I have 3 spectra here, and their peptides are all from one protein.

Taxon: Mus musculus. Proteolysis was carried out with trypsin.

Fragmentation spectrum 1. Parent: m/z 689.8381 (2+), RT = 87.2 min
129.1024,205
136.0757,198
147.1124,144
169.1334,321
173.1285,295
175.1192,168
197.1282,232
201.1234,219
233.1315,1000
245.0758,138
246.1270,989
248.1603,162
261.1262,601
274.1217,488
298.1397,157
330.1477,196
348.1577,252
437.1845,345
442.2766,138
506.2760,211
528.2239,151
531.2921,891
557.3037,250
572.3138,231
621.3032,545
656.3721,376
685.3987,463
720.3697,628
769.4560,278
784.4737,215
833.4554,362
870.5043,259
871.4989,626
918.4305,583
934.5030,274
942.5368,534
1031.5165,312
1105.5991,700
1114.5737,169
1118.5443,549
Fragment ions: y1 147.1124, y2 248.1603, y4 531.2921, y8 918.4305, y9 1031.5165, y10 1118.5443, b2 261.1262, b3 348.1577, y1-18 129.1024, b2-64 197.1282, b3-18 330.1477, a2 233.1315
Proposed peptides:
  M[+15.9949]LSLGNSEPWTK, probability 0.99
Apparently also in the isolation window: C[+57.0215]LYASVLTAQPR, charge 2, m/z 689.86; its peaks: y1 175.1192, b2 274.1217, b3 437.1845, y5 572.3138, y6 685.3987, y8 871.4989, y9 942.5368, y10 1105.5991

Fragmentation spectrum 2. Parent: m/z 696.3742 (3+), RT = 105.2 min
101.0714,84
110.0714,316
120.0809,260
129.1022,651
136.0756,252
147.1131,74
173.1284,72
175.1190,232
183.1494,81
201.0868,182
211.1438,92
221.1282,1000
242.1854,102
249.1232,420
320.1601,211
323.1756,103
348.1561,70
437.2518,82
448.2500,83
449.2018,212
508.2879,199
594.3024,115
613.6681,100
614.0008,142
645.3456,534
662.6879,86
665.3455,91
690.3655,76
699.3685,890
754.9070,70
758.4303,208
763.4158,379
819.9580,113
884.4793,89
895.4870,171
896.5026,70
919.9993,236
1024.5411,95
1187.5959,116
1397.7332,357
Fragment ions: y1 175.1190, y3 437.2518, y4 508.2879, y5 645.3456, y5^2 323.1756, y6 758.4303, y7 895.4870, y7^2 448.2500, y8 1024.5411, y9 1187.5959, y9^2 594.3024, y11 1397.7332, y11^2 699.3685, y12^2 763.4158, y13^2 819.9580, y14^2 884.4793, y15^2 919.9993, y15^3 613.6681, y16^3 662.6879, b2 249.1232, b3 320.1601, b4 449.2018, b11^2 665.3455, y12-17^2 754.9070, a2 221.1282, prec-18^3 690.3655, int PL-28 183.1494, int AE 201.0868, int PL 211.1438, int IK 242.1854, int FAE 348.1561, imm. H 110.0714, imm. F 120.0809, imm. Y 136.0756, y15^3 13C 614.0008
Proposed peptides:
  TFAEIKPLYEHLHAYVR, probability 0.99

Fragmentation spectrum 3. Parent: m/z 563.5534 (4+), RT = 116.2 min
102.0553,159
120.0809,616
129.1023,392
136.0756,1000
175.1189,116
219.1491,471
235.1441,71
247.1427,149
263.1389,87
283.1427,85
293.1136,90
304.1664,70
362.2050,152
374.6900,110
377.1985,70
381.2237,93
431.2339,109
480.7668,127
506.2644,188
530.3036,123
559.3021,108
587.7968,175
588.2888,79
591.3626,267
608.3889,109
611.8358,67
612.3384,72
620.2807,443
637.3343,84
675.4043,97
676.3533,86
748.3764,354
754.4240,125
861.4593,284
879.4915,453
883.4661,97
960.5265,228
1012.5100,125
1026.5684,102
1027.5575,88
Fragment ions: y1 175.1189, y3 377.1985, y5 620.2807, y6 748.3764, y6^2 374.6900, y7 861.4593, y7^2 431.2339, y8 960.5265, y8^2 480.7668, y9^2 530.3036, y10^2 611.8358, y11^2 676.3533, b5 608.3889, b3-17 381.2237, b5-17 591.3626, b6-17 754.4240, b7-17 883.4661, b8-17 1012.5100, b8-18^2 506.2644, b9-18^2 587.7968, b9-17^2 588.2888, b10-18^2 637.3343, prec-17^4 559.3021, int YV-28 235.1441, int YV 263.1389, int YE 293.1136, imm. E 102.0553, imm. Y 136.0756, y10^2 13C 612.3384
Proposed peptides:
  QLRPLYEEYVVLKNEMAR, probability 0.99
Apparently also in the isolation window: VFGFSLITNK, charge 2, m/z 563.32; its peaks: b2 247.1427, b3 304.1664, y3 362.2050, y6 675.4043, y8 879.4915

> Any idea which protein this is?
Angiotensin-converting enzyme 2 (Ace2, Q8R0I0).

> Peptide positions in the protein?
QLRPLYEEYVVLKNEMAR (175-192), TFAEIKPLYEHLHAYVR (229-245), MLSLGNSEPWTK (557-568).

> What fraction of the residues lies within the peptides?
Coverage = 47/805 residues = 6%.